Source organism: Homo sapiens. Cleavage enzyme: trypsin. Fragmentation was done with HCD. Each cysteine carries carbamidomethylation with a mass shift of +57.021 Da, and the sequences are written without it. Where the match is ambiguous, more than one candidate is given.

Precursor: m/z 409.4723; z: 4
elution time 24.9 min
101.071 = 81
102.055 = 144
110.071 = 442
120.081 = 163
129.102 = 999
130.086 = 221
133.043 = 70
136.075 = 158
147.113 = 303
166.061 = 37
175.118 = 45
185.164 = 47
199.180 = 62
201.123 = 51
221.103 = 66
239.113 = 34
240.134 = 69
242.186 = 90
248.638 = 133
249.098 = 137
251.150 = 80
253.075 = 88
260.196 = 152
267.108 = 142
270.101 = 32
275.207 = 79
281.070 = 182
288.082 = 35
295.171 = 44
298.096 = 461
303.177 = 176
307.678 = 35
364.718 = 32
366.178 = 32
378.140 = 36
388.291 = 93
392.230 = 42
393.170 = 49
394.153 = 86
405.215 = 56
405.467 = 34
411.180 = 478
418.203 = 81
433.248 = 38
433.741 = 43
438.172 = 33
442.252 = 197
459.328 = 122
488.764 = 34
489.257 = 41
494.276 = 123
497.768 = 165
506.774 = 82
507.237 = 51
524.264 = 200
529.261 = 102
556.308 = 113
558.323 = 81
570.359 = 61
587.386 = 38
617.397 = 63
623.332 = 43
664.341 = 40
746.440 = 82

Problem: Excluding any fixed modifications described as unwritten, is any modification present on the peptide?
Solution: No, there is none to report.

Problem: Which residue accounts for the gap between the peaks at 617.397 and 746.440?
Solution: A residue mass of 129.043, that of glutamate (E), matches the observed gap of 129.043.

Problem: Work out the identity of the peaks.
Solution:
- y1 +K, 147.113
- y2 +L, 260.196
- y3 +K, 388.291
- y5 +TQ, 617.397
- y6 +E, 746.440
- y7++ +H, 442.252
- y7+++, 295.171
- y8++ +E, 506.774
- y9++ +V, 556.308
- b2 +CH, 298.096
- b3 +L, 411.180
- b4 +L, 524.264
- b5 +V, 623.332
- y1-H2O, 129.102
- y1-NH3, 130.086
- y2-H2O, 242.186
- y6-H2O++, 364.718
- y7-H2O++, 433.248
- y7-NH3++, 433.741
- y8-H2O++, 497.768
- b3-H2O, 393.170
- a1, 133.043
- a2, 270.101
- p-NH3++++, 405.215
- EH-CO internal, 239.113
- EH-H2O internal, 249.098
- HL internal, 251.150
- EH internal, 267.108
- VEH internal, 366.178
- Imm-Q, 101.071
- Imm-E, 102.055
- Imm-H, 110.071
- p-NH3++++ isotope, 405.467

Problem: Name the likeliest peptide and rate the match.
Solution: CHLLVEHETQKLK
Estimated confidence: confident
Competing matches: -

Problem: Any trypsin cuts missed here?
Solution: missed=1; after K11.

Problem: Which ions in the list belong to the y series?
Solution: y1, y2, y3, y5, y6, y7, y8 and y9.

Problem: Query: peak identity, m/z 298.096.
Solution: For m/z 298.096, the assignment is b2: the first 2 residues (CH), charge 1+.

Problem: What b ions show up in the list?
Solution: b2, b3, b4 and b5.